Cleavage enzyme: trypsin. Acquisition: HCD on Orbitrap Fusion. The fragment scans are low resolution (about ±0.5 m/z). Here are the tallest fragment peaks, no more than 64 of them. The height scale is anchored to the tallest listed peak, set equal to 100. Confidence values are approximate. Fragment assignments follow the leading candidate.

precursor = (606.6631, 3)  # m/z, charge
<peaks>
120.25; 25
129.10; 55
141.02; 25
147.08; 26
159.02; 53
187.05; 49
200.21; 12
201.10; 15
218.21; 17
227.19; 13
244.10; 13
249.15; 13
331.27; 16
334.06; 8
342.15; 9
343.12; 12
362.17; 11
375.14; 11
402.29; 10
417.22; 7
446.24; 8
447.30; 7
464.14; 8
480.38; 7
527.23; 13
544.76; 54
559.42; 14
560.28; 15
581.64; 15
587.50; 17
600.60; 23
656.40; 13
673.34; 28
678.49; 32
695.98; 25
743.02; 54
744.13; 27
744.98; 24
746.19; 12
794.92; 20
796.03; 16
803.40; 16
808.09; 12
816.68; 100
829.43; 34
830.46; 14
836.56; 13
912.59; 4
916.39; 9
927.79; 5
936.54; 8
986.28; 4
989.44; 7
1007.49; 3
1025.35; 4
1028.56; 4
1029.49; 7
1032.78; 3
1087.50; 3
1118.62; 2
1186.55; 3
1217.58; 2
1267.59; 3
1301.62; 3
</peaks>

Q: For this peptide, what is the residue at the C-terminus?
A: Lysine [K].

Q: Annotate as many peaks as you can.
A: 147.08 (y1 +K) | 218.21 (y2 +A) | 331.27 (y3 +L) | 446.24 (y4 +D) | 560.28 (y5 +N) | 673.34 (y6 +L) | 829.43 (y8 +GV) | 678.49 (y12^2) | 743.02 (y13^2 +E) | 816.68 (y14^2 +F) | 544.76 (y14^3) | 187.05 (b2 +GE) | 334.06 (b3 +F) | 375.14 (b6^2 +EER) | 989.44 (b8 +LK) | 836.56 (b15^2) | 129.10 (y1-H2O) | 200.21 (y2-H2O) | 201.10 (y2-NH3) | 656.40 (y6-NH3) | 1028.56 (b9-H2O) | 1029.49 (b9-NH3) | 159.02 (a2) | 600.60 (prec-H2O^3) | 830.46 (y8 13C)

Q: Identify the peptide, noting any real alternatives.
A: GEFEERLKGVLNDLAK, 0.99

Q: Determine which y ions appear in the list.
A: y1, y2, y3, y4, y5, y6, y8, y12, y13 and y14.

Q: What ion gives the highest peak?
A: m/z 816.68 represents y14^2, namely the last 14 residues (FEERLKGVLNDLAK), charge 2+.

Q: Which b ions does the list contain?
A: b2, b3, b6, b8 and b15.